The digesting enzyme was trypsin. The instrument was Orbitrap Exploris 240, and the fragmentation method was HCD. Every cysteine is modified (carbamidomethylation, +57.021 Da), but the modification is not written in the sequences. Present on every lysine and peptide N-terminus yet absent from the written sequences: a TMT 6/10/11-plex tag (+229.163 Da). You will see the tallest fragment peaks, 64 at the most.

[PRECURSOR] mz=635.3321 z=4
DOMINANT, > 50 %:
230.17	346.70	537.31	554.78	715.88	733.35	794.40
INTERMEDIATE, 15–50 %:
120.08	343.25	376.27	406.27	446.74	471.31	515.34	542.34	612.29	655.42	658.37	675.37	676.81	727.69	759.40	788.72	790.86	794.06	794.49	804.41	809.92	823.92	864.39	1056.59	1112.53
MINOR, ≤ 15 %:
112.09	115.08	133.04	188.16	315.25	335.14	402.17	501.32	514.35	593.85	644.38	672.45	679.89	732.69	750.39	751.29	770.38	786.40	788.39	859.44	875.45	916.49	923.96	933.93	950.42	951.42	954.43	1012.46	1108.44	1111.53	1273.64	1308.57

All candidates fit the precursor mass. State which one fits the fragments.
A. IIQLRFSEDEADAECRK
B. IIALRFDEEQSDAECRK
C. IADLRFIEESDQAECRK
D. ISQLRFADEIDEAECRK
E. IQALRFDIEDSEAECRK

E, IQALRFDIEDSEAECRK.

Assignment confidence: secure
Peak identities:
376.27	y1
346.70	y3++
446.74	y5++
554.78	y7++
612.29	y8++
676.81	y9++
733.35	y10++
790.86	y11++
864.39	y12++
732.69	y16+++
343.25	b1
471.31	b2
542.34	b3
655.42	b4
406.27	b5++
537.31	b7++
593.85	b8++
658.37	b9++
715.88	b10++
759.40	b11++
823.92	b12++
859.44	b13++
923.96	b14++
515.34	y2-NH3
675.37	y3-NH3
804.41	y4-NH3
875.45	y5-NH3
933.93	y13-NH3++
794.49	b5-NH3
1056.59	b7-NH3
750.39	b11-H2O++
315.25	a1
514.35	a3
112.09	immonium R-NH3
120.08	immonium F
133.04	immonium C(cam)
230.17	cleaved tag